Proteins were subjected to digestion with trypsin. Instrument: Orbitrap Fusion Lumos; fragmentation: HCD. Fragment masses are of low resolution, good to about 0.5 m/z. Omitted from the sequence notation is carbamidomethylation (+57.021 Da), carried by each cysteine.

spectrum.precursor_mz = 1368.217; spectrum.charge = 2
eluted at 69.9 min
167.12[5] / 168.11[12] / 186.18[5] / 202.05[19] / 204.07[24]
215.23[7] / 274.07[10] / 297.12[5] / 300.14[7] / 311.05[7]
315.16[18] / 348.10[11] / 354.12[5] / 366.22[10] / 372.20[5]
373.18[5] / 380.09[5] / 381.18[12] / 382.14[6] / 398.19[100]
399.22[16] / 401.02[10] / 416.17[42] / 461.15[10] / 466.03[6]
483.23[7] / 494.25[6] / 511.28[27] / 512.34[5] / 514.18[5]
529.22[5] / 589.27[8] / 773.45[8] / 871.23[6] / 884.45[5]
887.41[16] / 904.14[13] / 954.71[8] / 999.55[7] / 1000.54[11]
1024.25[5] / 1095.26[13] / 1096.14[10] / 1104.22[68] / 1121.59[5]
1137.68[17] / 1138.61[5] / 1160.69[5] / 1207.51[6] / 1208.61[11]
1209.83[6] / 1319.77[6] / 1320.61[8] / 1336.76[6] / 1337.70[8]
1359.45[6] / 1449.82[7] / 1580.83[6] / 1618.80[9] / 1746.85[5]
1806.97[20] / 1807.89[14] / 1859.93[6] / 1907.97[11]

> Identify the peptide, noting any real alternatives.
SNITIPSDTPEMLQAHINALQISNK (0.90)

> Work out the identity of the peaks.
ion	m/z
b2	202.05
b3-18	297.12
b3	315.16
y3	348.10
b4-18	398.19
b4	416.17
y4	461.15
b5-18	511.28
b5	529.22
y5	589.27
y7	773.45
y8	887.41
y16^2+	904.14
y17^2+	954.71
y9	1000.54
y20-18^2+	1095.26
y20^2+	1104.22
y10	1137.68
y21^2+	1160.69
y11	1208.61
y12-17	1319.77
y12	1336.76
y13	1449.82
y14	1580.83
y16	1806.97
y16 M+1	1807.89
y17	1907.97

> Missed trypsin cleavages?
Missed cleavages: none.